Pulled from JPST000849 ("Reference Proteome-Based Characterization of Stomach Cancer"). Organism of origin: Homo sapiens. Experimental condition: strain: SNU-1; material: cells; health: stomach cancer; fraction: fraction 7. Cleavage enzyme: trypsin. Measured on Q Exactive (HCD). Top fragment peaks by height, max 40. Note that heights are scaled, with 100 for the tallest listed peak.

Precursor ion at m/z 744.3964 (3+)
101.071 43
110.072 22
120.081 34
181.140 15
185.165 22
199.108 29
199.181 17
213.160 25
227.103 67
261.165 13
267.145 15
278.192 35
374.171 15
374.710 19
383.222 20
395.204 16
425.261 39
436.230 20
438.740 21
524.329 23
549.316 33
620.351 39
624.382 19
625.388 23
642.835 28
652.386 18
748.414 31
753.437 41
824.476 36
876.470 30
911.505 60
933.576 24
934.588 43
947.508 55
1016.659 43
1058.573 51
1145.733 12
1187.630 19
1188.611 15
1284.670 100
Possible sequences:
1) ALHNLAQQAPEFSATQVFPR[+6.0201]: very high
Modified residues: a heavy SILAC label on R20
Theoretical neutral mass: 2230.1590 Da
Bonds covered: 16 of 19
Protein: Tubulin-specific chaperone D (TBCD, Q9BTW9)
Position in protein: 586-605
Species: Homo sapiens
Neutral mass: 2230.167 Da
Interpreted peaks:
101.071 43 imm. Q
110.072 22 imm. H
120.081 34 imm. F
181.140 15 y1+
185.165 22 n/a
199.108 29 internal-PE-CO
199.181 17 n/a
213.160 25 n/a
227.103 67 internal-PE
261.165 13 y2-NH3+
267.145 15 n/a
278.192 35 y2+
374.171 15 internal-PEF
374.710 19 b7++
383.222 20 n/a
395.204 16 n/a
425.261 39 y3+
436.230 20 b4+
438.740 21 b8++
524.329 23 y4+
549.316 33 b5+
620.351 39 b6+
624.382 19 n/a
625.388 23 n/a
642.835 28 y11++
652.386 18 y5+
748.414 31 b7+
753.437 41 y6+
824.476 36 y7+
876.470 30 b8+
911.505 60 y8+
933.576 24 n/a
934.588 43 n/a
947.508 55 b9+
1016.659 43 n/a
1058.573 51 y9+
1145.733 12 n/a
1187.630 19 y10+
1188.611 15 n/a
1284.670 100 y11+